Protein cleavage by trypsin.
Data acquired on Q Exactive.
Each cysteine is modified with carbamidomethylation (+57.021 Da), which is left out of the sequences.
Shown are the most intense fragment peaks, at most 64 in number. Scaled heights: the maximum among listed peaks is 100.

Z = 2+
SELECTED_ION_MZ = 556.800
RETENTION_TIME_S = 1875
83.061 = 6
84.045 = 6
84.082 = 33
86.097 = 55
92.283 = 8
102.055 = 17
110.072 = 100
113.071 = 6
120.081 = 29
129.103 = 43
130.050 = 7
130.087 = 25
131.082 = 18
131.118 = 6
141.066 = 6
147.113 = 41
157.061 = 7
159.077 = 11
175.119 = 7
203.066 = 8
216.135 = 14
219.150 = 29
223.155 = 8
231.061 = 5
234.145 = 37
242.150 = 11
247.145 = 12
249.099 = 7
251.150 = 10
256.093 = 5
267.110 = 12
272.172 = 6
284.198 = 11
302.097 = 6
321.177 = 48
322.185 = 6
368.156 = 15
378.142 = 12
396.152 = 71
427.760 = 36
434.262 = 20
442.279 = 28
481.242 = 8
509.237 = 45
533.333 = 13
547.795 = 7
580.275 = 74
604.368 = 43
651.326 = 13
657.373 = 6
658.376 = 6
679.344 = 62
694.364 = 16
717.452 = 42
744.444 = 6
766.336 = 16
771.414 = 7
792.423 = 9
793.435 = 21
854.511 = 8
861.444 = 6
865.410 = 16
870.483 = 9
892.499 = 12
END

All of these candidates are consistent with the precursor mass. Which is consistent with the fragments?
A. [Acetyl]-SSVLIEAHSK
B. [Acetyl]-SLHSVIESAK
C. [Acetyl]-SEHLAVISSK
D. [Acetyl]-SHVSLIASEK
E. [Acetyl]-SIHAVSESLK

C, i.e. [Acetyl]-SEHLAVISSK. Number of matched b and y ions: 3 for A, 3 for B, 15 for C, 3 for D and 3 for E.

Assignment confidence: 99%
Peak labels:
y1: 147.113
y2: 234.145
y3: 321.177
y4: 434.262
y5: 533.333
y6: 604.368
y7: 717.452
y8: 854.511
y8^2+: 427.760
b1: 130.050
b3: 396.152
b4: 509.237
b5: 580.275
b6: 679.344
b7: 792.423
y1-18: 129.103
y1-17: 130.087
y2-18: 216.135
b3-18: 378.142
b8-18: 861.444
a1: 102.055
a3: 368.156
a4: 481.242
precursor-18^2+: 547.795
int. HL-28: 223.155
int. EH-18: 249.099
int. HL: 251.150
int. EH: 267.110
int. LAV: 284.198
imm E-18: 84.045
imm K-17: 84.082
imm L/I: 86.097
imm H: 110.072